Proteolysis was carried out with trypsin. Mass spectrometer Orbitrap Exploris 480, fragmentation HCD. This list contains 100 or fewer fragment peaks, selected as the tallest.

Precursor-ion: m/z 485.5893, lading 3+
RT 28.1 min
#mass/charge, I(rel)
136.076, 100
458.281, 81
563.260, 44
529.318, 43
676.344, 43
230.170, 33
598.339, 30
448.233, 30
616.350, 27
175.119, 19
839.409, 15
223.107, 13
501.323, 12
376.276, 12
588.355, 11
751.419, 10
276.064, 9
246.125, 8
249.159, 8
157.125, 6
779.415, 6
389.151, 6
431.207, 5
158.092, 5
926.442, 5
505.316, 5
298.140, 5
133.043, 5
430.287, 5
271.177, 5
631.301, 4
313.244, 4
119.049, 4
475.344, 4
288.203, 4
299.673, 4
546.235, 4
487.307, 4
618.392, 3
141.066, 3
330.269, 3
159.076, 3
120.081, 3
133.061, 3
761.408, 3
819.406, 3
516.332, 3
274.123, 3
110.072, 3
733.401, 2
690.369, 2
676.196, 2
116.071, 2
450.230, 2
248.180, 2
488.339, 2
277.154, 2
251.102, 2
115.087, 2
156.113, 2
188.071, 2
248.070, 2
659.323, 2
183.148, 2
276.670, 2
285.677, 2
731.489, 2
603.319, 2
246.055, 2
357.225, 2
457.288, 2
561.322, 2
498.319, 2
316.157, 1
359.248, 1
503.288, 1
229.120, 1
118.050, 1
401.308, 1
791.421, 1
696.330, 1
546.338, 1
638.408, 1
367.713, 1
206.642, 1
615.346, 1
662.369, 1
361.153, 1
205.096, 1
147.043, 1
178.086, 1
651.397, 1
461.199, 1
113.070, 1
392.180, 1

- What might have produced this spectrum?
  [TMT6plex]-K[Succinyl]ASYLDC[Carbamidomethyl]IR (confidence 90%)

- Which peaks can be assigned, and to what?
  136.076 → immonium Y
458.281 → b1
563.260 → y4
529.318 → b2
676.344 → y5
230.170 → intact tag
598.339 → b3-H2O
448.233 → y3
616.350 → b3
175.119 → y1
839.409 → y6
223.107 → internal-SY-CO
501.323 → a2
588.355 → a3
751.419 → a4
276.064 → internal-DC[Carbamidomethyl]
246.125 → internal-C[Carbamidomethyl]I-CO
249.159 → internal-YL-CO
779.415 → b4
389.151 → internal-LDC[Carbamidomethyl]
431.207 → y3-NH3
158.092 → y1-NH3
926.442 → y7
133.043 → immonium C(cam)
430.287 → a1
271.177 → y2-NH3
288.203 → y2
299.673 → b3-H2O^2
546.235 → y4-NH3
141.066 → internal-AS-H2O
159.076 → internal-AS
761.408 → b4-H2O
274.123 → internal-C[Carbamidomethyl]I
277.154 → internal-YL
251.102 → internal-SY
248.070 → internal-DC[Carbamidomethyl]-CO
659.323 → y5-NH3
229.120 → internal-LD
392.180 → internal-YLD